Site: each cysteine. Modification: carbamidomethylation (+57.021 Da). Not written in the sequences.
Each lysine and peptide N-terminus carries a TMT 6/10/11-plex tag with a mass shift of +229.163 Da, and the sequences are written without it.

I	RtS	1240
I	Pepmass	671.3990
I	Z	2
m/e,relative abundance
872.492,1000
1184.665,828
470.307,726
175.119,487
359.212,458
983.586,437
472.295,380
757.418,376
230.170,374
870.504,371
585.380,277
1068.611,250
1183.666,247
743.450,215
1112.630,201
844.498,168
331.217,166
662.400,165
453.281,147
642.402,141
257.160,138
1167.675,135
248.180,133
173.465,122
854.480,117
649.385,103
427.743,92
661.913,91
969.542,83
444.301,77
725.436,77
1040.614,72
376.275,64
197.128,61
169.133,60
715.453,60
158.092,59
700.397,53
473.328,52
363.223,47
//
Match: ELLGTEPVVR
Probability: 99%
Next best: -
PTMs: only the fixed ones
Precursor error: -2.4 ppm
Bonds covered: 9 of 9
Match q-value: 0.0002
Protein match: Squalene monooxygenase (CTHT_0032780, G0S5A1)
Position in protein: 211-220
Measured neutral mass: 1340.783 Da
Labelled peaks: 872.492 b6 | 470.307 y4 | 175.119 y1 | 359.212 b1 | 983.586 y9 | 472.295 b2 | 757.418 y7 | 230.170 intact tag | 870.504 y8 | 585.380 b3 | 1068.611 b8 | 743.450 b5 | 844.498 a6 | 331.217 a1 | 453.281 y4-17 | 642.402 b4 | 257.160 y2-17 | 1167.675 b9 | 854.480 b6-18 | 969.542 b7 | 444.301 a2 | 725.436 b5-18 | 1040.614 a8 | 197.128 int(PV) | 169.133 int(PV-28) | 715.453 a5 | 158.092 y1-17 | 700.397 y6

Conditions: The sample comes from Thermochaetoides thermophila. Experimental condition: strain: CGMCC 3.17990; material: mycelium; medium: CCM medium; time: 3 days growth; temperature: 30, 50 and 55 °C mixed in one TMT set; fraction: 15. Proteolytic enzyme: trypsin. Instrument and fragmentation method: Q Exactive Plus, HCD.